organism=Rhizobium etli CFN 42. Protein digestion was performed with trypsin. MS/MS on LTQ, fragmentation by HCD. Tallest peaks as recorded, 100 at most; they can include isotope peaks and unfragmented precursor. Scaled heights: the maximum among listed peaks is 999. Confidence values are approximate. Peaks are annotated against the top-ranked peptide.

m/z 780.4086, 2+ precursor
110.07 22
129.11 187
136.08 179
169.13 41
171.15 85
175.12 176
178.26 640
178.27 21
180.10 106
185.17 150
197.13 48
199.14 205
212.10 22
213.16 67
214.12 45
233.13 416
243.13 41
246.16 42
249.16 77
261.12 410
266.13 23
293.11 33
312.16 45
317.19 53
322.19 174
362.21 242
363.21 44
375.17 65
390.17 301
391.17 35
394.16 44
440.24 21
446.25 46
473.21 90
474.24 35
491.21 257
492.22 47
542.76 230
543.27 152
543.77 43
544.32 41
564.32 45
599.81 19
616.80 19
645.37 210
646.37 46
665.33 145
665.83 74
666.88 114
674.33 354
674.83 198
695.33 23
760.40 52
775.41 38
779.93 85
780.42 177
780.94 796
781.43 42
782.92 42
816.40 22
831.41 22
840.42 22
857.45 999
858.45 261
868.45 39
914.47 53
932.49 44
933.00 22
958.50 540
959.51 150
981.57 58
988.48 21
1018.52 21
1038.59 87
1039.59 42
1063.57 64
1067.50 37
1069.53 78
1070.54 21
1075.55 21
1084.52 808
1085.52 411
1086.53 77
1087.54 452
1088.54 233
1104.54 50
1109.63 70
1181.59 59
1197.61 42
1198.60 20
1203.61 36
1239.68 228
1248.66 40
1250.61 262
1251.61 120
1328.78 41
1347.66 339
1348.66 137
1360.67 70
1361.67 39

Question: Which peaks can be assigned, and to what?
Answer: immonium Y 136.08, y(1)+ 175.12, a(2)+ 185.17, b(2)+ 213.16, y(2)+ 246.16, internal PYE 390.17, internal PYE isotope 391.17, internal YET 394.16, internal PYET 491.21, internal PYET isotope 492.22, y(5)+ 544.32, y(11)-H2O++ 616.80, y(6)+ 645.37, y(6)+ isotope 646.37, y(12)-H2O++ 665.33, y(12)-H2O++ isotope 665.83, y(12)++ 674.33, y(12)++ isotope 674.83, y(7)+ 760.40, y(8)-NH3+ 840.42, y(8)+ 857.45, y(8)+ isotope 858.45, y(9)+ 958.50, y(9)+ isotope 959.51, y(10)-H2O+ 1069.53, y(10)+ 1087.54, y(10)+ isotope 1088.54, y(11)+ 1250.61, y(11)+ isotope 1251.61, y(12)+ 1347.66, y(12)+ isotope 1348.66

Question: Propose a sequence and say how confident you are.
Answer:
1. VLPYETPDTGLQAR (0.99)
Probable co-eluting peptide: VVYIPGNHDEFLR/2 at m/z 779.91, with b(2)+ 199.14, b(3)+ 362.21, y(4)+ 564.32, y(6)+ 816.40, y(9)+ 1084.52, y(10)+ 1197.61, y(11)+ 1360.67